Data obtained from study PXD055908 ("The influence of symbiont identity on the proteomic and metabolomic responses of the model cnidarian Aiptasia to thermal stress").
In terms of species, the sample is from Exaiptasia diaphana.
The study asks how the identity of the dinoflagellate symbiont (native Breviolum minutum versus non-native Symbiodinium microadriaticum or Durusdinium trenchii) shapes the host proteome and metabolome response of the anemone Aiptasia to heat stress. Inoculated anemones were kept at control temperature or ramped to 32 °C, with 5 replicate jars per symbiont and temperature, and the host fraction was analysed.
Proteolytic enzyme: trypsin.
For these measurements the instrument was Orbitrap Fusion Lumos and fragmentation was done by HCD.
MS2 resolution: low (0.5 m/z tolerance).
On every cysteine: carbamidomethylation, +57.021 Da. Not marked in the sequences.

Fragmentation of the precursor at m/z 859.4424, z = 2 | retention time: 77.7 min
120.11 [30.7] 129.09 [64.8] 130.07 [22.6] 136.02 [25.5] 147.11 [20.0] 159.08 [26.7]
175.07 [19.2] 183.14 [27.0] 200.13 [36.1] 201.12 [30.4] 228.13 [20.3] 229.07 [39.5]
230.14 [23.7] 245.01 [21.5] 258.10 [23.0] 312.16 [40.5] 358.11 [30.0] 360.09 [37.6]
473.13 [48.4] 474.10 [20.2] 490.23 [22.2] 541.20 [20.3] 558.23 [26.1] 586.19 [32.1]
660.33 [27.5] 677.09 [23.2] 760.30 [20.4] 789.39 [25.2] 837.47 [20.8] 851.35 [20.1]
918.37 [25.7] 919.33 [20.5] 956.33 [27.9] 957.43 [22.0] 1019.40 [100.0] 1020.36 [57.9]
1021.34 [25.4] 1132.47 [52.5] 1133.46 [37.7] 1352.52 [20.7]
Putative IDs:
1) LDEDLITEEGLTELK (confident, 99%)
Precursor error: +1.9 ppm | Intensity explained: 53% | Bonds covered: 10 of 14
Assignments: 1019.40 y9 | 129.09 y1-H2O | 1020.36 y9 13C | 1132.47 y10 | 473.13 b4 | 229.07 b2 | 1133.46 y10 13C | 586.19 b5 | 358.11 b3 | 660.33 y6 | 558.23 a5 | 918.37 y8 | 789.39 y7 | 490.23 y4 | 474.10 b4 13C | 851.35 p-NH3 2+ | 147.11 y1